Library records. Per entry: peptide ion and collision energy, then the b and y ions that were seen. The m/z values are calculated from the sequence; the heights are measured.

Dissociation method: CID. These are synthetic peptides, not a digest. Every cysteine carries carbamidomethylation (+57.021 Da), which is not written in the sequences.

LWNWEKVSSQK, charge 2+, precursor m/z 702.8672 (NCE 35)
275.171  3 (y2)
300.171  29 (b2)
338.703  1 (y6++)
362.203  12 (y3)
403.224  1 (y7++)
414.214  21 (b3)
429.219  2 (b6++)
449.235  41 (y4)
478.753  1 (b7++)
496.264  5 (y8++)
522.269  2 (b8++)
548.304  30 (y5)
553.285  100 (y9++)
600.293  9 (b4)
629.814  7 (b10++)
646.325  67 (y10++)
676.399  55 (y6)
729.336  11 (b5)
805.441  51 (y7)
857.430  5 (b6)
956.499  32 (b7)
991.521  63 (y8)
1043.531  17 (b8)
1105.564  93 (y9)
1130.563  4 (b9)
1258.621  14 (b10)
1291.643  1 (y10)

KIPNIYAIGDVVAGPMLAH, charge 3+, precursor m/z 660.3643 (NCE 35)
227.114  2 (y2)
227.145  2 (b4++)
236.123  1 (y4++)
242.186  2 (b2)
284.649  2 (y5++)
313.160  1 (y6++)
339.239  1 (b3)
340.198  3 (y3)
365.218  1 (b6++)
398.213  7 (y8++)
400.737  3 (b7++)
447.747  3 (y9++)
453.282  2 (b4)
457.279  3 (b8++)
471.238  3 (y4)
505.260  5 (y10++)
543.303  4 (b10++)
566.366  5 (b5)
568.291  29 (y5)
590.313  5 (y12++)
592.837  30 (b11++)
625.313  88 (y6)
642.372  100 (b12++)
677.890  94 (b13++)
696.350  31 (y7)
706.401  41 (b14++)
707.363  8 (y14++)
729.429  4 (b6)
763.905  3 (y15++)
795.418  22 (y8)
800.466  5 (b7)
820.447  5 (b16++)
820.927  5 (y16++)
869.453  11 (y17++)
876.990  7 (b17++)
894.487  3 (y9)
912.508  13 (b18++)
913.551  4 (b8)
925.995  11 (y18++)
970.572  2 (b9)
1009.514  1 (y10)
1066.535  2 (y11)
1085.599  2 (b10)
1179.619  1 (y12)
1184.667  3 (b11)
1250.656  1 (y13)
1283.736  1 (b12)
1411.794  1 (b14)
1413.719  1 (y14)

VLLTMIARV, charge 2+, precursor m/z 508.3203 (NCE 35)
213.160  21 (b2)
229.658  1 (y4++)
274.187  9 (y2)
295.178  1 (y5++)
326.244  9 (b3)
345.224  12 (y3)
402.244  7 (y7++)
427.292  14 (b4)
449.781  100 (b8++)
458.309  28 (y4)
558.332  11 (b5)
589.349  14 (y5)
671.416  7 (b6)
690.397  25 (y6)
742.453  5 (b7)
803.481  39 (y7)
898.554  10 (b8)
916.565  2 (y8)